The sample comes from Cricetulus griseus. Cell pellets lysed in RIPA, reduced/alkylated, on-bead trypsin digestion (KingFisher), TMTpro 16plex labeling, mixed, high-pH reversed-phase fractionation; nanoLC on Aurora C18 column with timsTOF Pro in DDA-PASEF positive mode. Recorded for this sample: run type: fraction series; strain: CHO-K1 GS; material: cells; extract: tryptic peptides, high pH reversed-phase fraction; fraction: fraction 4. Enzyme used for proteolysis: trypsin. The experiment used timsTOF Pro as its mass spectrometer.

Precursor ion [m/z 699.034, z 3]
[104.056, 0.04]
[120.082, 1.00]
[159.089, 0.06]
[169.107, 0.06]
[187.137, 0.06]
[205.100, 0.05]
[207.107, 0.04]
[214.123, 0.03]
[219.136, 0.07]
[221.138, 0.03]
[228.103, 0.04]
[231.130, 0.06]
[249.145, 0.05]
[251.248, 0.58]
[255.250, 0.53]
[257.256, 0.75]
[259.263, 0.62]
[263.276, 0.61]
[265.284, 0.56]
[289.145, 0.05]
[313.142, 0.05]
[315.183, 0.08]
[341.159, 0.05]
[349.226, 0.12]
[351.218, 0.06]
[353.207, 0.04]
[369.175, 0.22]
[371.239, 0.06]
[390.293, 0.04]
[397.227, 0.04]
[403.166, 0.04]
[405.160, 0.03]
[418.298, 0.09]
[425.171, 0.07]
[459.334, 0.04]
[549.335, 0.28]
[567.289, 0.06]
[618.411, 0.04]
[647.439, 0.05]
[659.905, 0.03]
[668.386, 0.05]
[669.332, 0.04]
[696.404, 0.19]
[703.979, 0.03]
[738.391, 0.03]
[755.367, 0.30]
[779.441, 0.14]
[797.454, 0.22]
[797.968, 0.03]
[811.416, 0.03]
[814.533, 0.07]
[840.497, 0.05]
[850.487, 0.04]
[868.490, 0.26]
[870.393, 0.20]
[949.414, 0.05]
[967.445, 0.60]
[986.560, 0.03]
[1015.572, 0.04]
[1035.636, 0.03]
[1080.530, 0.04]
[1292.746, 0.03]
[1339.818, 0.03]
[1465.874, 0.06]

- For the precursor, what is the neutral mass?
  First m/z − 1.00728, then × 3: 2094.080 Da.

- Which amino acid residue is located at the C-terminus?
  Arginine, symbol R.

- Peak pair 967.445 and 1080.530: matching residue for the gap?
  Between the peaks lies a gap of 113.085, matching leucine or isoleucine (L/I), for which the residue mass is 113.084.

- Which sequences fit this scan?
  (tmtpro)-LMFTAFLPDSTGSFTR, secure, 99%

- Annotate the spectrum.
  120.08 = imm. F | 418.30 = b1 | 549.34 = b2 | 567.29 = y5 | 696.40 = b3 | 755.37 = y7 | 779.44 = b4-H2O | 797.45 = b4 | 840.50 = a5 | 850.49 = b5-H2O | 868.49 = b5 | 870.39 = y8 | 967.45 = y9 | 1080.53 = y10

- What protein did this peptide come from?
  Nuclear factor NF-kappa-B p105 subunit (H671_1g2191, A0A061IK11), residues 378 to 393; the same sequence is also encoded elsewhere (other genes: 3).

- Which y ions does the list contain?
  y5, y7, y8, y9 and y10.

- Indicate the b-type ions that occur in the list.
  b1, b2, b3, b4 and b5.